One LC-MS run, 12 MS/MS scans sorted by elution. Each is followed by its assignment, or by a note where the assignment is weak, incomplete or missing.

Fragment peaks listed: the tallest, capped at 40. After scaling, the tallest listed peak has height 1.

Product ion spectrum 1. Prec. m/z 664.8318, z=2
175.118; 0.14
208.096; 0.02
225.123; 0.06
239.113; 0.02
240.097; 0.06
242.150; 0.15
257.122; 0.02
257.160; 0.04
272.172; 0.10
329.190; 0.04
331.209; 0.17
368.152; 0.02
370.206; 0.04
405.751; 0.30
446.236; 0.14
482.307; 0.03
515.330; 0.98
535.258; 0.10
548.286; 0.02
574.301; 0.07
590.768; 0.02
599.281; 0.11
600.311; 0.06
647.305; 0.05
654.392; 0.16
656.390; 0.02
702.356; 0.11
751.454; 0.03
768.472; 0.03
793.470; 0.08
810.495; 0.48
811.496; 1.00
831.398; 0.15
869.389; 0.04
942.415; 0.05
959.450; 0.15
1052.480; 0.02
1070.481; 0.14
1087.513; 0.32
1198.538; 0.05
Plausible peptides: {"LQQQEQQN[+0.9840]GVR": "firm, 99%"}
Modifications: deamidation on N8
Annotated peaks:
mz,ion
175.118,y1+
225.123,b2-NH3+
242.150,b2+
257.160,y2-NH3+
331.209,y3+
370.206,b3+
446.236,y4+
535.258,y9-H2O++
574.301,y5+
599.281,y10-H2O++
702.356,y6+
831.398,y7+
942.415,y8-NH3+
959.450,y8+
1070.481,y9-NH3+
1087.513,y9+
1198.538,y10-NH3+

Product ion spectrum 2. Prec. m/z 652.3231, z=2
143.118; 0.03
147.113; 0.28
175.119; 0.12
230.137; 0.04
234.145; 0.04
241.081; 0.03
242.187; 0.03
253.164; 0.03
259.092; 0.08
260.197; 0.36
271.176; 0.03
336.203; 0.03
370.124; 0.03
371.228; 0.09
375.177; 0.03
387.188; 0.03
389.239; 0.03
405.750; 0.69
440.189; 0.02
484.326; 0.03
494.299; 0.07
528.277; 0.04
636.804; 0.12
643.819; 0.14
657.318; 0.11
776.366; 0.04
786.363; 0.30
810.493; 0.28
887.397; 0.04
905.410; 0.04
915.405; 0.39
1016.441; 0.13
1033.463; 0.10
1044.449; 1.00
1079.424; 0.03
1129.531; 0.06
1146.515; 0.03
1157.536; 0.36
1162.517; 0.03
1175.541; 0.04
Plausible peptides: {"K[+14.0157]QQEEEEELK": "good, 85%", "anything else": "speculative, 15%"}
Modifications: methylation on K1
Annotated peaks:
mz,ion
147.113,y1+
241.081,int EE-H2O
242.187,y2-H2O+
253.164,b2-H2O+
259.092,int EE
260.197,y2+
271.176,b2+
371.228,y3-H2O+
389.239,y3+
528.277,b4+
657.318,b5+
776.366,y6+
786.363,b6+
887.397,y7-H2O+
905.410,y7+
915.405,b7+
1016.441,y8-NH3+
1033.463,y8+
1044.449,b8+
1129.531,a9+
1157.536,b9+

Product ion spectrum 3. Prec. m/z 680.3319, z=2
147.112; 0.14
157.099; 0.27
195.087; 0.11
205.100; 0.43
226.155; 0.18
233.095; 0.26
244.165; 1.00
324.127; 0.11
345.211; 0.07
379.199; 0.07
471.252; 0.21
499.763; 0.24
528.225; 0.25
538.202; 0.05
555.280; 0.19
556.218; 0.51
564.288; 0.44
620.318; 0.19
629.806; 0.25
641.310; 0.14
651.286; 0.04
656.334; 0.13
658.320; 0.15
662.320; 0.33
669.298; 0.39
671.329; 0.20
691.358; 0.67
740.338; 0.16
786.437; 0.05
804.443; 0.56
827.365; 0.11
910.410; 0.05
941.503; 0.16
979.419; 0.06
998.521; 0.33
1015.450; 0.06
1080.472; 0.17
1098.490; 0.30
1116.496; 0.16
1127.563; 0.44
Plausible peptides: {"TMEGHIASTSTPK": "fair, 75%", "anything else": "speculative, 25%"}
Annotated peaks:
mz,ion
147.112,y1+
195.087,int GH
205.100,a2+
226.155,y2-H2O+
233.095,b2+
244.165,y2+
324.127,int EGH
345.211,y3+
471.252,y9++
499.763,y10++
528.225,a5+
538.202,b5-H2O+
555.280,y11-H2O++
556.218,b5+
564.288,y11++
620.318,y6+
629.806,y12++
641.310,a6+
651.286,b6-H2O+
669.298,b6+
671.329,precursor-H2O++
691.358,y7+
740.338,b7+
786.437,y8-H2O+
804.443,y8+
827.365,b8+
910.410,b9-H2O+
941.503,y9+
998.521,y10+
1015.450,b10+
1098.490,b11-H2O+
1116.496,b11+
1127.563,y11+

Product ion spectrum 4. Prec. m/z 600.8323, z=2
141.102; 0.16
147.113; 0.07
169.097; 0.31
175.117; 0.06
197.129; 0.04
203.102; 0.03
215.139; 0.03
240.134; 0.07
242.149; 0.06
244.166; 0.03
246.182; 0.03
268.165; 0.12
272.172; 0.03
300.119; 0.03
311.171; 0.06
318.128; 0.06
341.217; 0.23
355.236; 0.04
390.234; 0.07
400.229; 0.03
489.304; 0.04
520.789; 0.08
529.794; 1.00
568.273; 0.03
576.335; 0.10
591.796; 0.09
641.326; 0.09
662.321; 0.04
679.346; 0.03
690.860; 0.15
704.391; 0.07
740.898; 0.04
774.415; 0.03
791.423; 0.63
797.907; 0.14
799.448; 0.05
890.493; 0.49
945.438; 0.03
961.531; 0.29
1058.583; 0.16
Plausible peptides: {"AAPAVSQSVGSVK": "firm, 99%"}
Modifications: none
Annotated peaks:
mz,ion
141.102,int AP-CO
147.113,y1+
169.097,int AP
240.134,b3+
246.182,y2+
268.165,int PAV
311.171,b4+
390.234,y4+
489.304,y5+
520.789,y11-H2O++
529.794,y11++
576.335,y6+
704.391,y7+
791.423,y8+
890.493,y9+
961.531,y10+
1058.583,y11+

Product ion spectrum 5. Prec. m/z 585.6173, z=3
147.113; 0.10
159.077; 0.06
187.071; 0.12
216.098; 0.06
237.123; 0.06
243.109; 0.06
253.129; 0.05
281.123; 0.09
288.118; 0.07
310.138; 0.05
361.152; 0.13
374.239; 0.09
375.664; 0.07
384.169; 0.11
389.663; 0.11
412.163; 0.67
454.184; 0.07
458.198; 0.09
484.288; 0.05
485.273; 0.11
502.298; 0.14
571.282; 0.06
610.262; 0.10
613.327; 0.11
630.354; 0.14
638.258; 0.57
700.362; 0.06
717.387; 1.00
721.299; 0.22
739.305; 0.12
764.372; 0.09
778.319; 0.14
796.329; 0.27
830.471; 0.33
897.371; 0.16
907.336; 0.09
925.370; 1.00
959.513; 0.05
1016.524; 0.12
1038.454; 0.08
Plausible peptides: {"HE[+14.0157]MPETGELSQQNIK": "good, 90%"}
Modifications: methylation on E2
Annotated peaks:
mz,ion
147.113,y1+
159.077,int TG
187.071,int GE
216.098,int SQ
243.109,int QN
253.129,a2+
281.123,b2+
288.118,int ETG
361.152,b6-H2O++
374.239,y3+
384.169,a3+
389.663,b7-H2O++
412.163,b3+
454.184,b8-H2O++
458.198,int SQQN
484.288,y4-H2O+
485.273,y4-NH3+
502.298,y4+
610.262,a5+
613.327,y5-NH3+
630.354,y5+
638.258,b5+
700.362,y6-NH3+
717.387,y6+
721.299,b6-H2O+
739.305,b6+
778.319,b7-H2O+
796.329,b7+
830.471,y7+
897.371,a8+
925.370,b8+
959.513,y8+
1038.454,b9+

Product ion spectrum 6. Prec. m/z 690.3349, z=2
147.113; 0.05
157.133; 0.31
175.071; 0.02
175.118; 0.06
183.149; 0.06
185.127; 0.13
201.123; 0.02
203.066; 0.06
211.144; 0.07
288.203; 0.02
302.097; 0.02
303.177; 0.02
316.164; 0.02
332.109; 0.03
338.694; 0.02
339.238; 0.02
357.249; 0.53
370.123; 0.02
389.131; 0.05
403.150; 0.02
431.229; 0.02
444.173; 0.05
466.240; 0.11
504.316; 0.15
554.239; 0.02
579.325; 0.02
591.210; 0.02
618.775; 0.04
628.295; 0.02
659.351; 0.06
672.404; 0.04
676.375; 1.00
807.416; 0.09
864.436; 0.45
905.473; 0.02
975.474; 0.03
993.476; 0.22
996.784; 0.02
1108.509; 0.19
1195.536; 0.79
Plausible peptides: {"AISDEGMPIYQR": "firm, 99%"}
Modifications: none
Annotated peaks:
mz,ion
157.133,a2+
175.071,int SD-CO
175.118,y1+
183.149,int PI-CO
185.127,b2+
201.123,int IS
203.066,int SD
211.144,int PI
302.097,int DEG
303.177,y2+
332.109,int SDE
389.131,int SDEG
466.240,y3+
579.325,y4+
659.351,y5-NH3+
676.375,y5+
807.416,y6+
864.436,y7+
975.474,y8-H2O+
993.476,y8+
1108.509,y9+
1195.536,y10+

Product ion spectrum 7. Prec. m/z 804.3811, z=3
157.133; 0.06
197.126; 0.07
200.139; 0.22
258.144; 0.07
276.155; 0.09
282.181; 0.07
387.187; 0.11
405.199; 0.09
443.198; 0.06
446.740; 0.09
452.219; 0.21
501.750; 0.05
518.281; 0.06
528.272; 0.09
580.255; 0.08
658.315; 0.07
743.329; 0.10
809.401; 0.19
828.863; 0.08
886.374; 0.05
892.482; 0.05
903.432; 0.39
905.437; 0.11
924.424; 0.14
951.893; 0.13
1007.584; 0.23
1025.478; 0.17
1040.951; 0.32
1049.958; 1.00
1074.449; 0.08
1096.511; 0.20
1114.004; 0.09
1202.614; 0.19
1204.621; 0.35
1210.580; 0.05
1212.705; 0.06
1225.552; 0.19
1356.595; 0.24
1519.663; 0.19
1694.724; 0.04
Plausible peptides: {"IAKPVMN[+0.9840]HYMEATDGSFIEEK": "firm, 98%"}
Modifications: deamidation on N7
Annotated peaks:
mz,ion
157.133,a2+
197.126,b4-NH3++
200.139,int AK
258.144,y2-H2O+
276.155,y2+
387.187,y3-H2O+
405.199,y3+
443.198,int PVMN[+0.9840]
446.740,b8++
518.281,y4+
528.272,b9++
580.255,int PVMN[+0.9840]H
658.315,b11++
809.401,y7+
828.863,y14++
886.374,y15++
892.482,b8+
924.424,y8+
951.893,y16++
1025.478,y9+
1040.951,y18-H2O++
1049.958,y18++
1096.511,y10+
1114.004,y19++
1225.552,y11+
1356.595,y12+
1519.663,y13+

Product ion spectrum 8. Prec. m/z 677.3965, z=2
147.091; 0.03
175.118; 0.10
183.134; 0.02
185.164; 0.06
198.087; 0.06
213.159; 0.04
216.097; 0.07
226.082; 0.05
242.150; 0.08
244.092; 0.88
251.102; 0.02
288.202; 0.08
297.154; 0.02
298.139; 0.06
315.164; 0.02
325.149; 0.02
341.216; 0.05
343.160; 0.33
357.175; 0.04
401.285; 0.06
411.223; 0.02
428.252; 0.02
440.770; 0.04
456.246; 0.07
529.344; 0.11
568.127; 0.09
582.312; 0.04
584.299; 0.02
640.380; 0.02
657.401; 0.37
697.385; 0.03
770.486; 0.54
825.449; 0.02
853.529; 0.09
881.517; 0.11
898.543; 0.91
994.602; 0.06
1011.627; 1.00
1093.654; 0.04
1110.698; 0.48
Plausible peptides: {"N[+0.9840]QVLQLQQILR": "good, 90%", "NQ[+0.9840]VLQLQQILR": "speculative, 5%"}
Modifications: deamidation on N1
Annotated peaks, assuming the first:
mz,ion
175.118,y1+
185.164,int VL-CO
213.159,int VL
216.097,a2+
226.082,b2-H2O+
242.150,int LQ
244.092,b2+
288.202,y2+
315.164,a3+
325.149,b3-H2O+
341.216,int QVL
343.160,b3+
401.285,y3+
428.252,a4+
456.246,b4+
529.344,y4+
584.299,b5+
640.380,y5-NH3+
657.401,y5+
697.385,b6+
770.486,y6+
825.449,b7+
881.517,y7-NH3+
898.543,y7+
994.602,y8-NH3+
1011.627,y8+
1110.698,y9+

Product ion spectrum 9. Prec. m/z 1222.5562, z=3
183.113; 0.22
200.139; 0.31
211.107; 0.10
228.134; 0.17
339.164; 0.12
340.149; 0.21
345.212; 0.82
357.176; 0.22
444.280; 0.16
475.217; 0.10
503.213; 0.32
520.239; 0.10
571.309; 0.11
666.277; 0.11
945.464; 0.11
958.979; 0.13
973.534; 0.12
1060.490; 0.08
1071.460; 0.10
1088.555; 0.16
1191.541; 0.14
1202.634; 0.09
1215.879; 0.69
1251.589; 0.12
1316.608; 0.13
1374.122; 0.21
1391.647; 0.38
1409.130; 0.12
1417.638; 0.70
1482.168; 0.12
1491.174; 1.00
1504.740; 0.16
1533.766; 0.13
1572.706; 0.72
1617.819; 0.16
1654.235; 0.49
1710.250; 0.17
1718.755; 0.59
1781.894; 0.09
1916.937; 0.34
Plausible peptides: {"QVEYYFSDENLENDHYLISLMDEEGWVPTK as its M+2 isotope": "firm, 99%"}
Modifications: none
Annotated peaks:
mz,ion
200.139,a2+
211.107,b2-NH3+
228.134,b2+
339.164,b3-H2O+
340.149,b3-NH3+
345.212,y3+
357.176,b3+
444.280,y4+
503.213,b4-NH3+
520.239,b4+
666.277,b5-NH3+
945.464,y8+
1060.490,y9+
1071.460,b17-H2O++
1191.541,y10+
1215.879,precursor-H2O+++
1316.608,y22++
1374.122,y23++
1391.647,y12+
1409.130,y24-NH3++
1417.638,y24++
1482.168,y25-H2O++
1491.174,y25++
1504.740,y13+
1572.706,y26++
1617.819,y14+
1654.235,y27++
1710.250,y28-NH3++
1718.755,y28++

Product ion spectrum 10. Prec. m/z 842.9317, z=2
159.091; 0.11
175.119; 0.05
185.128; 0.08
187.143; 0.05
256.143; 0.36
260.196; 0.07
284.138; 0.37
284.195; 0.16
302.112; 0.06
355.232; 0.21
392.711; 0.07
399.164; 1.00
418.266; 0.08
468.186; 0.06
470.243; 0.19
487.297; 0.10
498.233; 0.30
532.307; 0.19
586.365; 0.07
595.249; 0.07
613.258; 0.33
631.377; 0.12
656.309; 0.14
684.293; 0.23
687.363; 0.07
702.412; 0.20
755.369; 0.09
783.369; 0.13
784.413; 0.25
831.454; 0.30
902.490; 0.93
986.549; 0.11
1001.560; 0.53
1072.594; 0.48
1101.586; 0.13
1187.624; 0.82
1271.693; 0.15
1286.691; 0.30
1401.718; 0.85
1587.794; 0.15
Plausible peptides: {"PWDVDAVAEAVNSALK": "firm, 99%"}
Modifications: none
Annotated peaks:
mz,ion
159.091,W immonium
185.128,int AL
256.143,a2+
260.196,y2+
284.138,b2+
302.112,int WD
399.164,b3+
418.266,y4+
498.233,b4+
532.307,y5+
595.249,b5-H2O+
613.258,b5+
631.377,y6+
684.293,b6+
702.412,y7+
755.369,a7+
783.369,b7+
831.454,y8+
902.490,y9+
1001.560,y10+
1072.594,y11+
1187.624,y12+
1286.691,y13+
1401.718,y14+
1587.794,y15+

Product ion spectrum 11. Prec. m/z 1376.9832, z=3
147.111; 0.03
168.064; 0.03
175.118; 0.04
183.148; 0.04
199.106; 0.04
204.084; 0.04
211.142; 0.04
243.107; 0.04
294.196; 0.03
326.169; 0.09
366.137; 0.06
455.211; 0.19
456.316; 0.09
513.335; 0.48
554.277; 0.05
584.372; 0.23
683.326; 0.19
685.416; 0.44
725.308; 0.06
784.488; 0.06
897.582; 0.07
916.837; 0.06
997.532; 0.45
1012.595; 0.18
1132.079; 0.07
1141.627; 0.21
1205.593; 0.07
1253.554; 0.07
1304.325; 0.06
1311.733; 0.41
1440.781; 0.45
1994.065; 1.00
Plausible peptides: {"NQDDFDEFSDVDELYSTLPLDEVEGLEDLVTAGPLVK as its M+2 isotope": "good, 85%", "anything else": "speculative, 15%"}
Modifications: none
Annotated peaks:
mz,ion
147.111,y1+
183.148,int LP-CO
211.142,int LP
243.107,b2+
326.169,int PLD
455.211,int PLDE
456.316,y4+
513.335,y5+
554.277,int PLDEV
584.372,y6+
685.416,y7+
784.488,y8+
997.532,y19++
1012.595,y10+
1141.627,y11+
1311.733,y13+
1440.781,y14+
1994.065,y19+

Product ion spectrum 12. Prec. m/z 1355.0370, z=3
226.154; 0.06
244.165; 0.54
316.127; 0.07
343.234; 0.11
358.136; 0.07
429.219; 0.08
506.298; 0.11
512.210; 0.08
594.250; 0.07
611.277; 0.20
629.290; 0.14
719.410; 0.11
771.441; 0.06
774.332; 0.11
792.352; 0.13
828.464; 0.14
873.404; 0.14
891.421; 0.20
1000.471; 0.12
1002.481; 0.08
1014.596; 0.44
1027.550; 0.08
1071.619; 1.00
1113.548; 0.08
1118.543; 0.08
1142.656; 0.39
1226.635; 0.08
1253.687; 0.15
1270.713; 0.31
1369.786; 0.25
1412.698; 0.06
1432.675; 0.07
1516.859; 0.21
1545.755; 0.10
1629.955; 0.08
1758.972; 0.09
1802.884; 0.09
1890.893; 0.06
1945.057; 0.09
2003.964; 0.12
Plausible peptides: {"NQDATVYVGGLDAQLSEELLWELFVQAGPVVNVYVPK as its M+2 isotope": "firm, 99%"}
Modifications: none
Annotated peaks:
mz,ion
226.154,y2-H2O+
244.165,y2+
316.127,int WE
343.234,y3+
358.136,b3+
506.298,y4+
512.210,b5-H2O+
611.277,b6-H2O+
629.290,b6+
719.410,y6+
792.352,b7+
873.404,b8-H2O+
891.421,b8+
1014.596,y9+
1071.619,y10+
1118.543,b11+
1142.656,y11+
1253.687,y12-NH3+
1270.713,y12+
1369.786,y13+
1432.675,b14+
1516.859,y14+
1545.755,b15+
1758.972,y16+
1945.057,y17+
2003.964,b19+

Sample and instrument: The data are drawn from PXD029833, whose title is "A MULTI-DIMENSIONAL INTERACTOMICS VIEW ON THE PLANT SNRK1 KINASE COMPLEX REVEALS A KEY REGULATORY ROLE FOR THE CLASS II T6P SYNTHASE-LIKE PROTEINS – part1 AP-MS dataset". Organism: Arabidopsis thaliana. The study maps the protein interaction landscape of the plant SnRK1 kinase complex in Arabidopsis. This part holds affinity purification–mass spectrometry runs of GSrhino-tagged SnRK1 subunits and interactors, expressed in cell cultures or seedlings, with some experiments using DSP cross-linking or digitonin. Protease used: trypsin.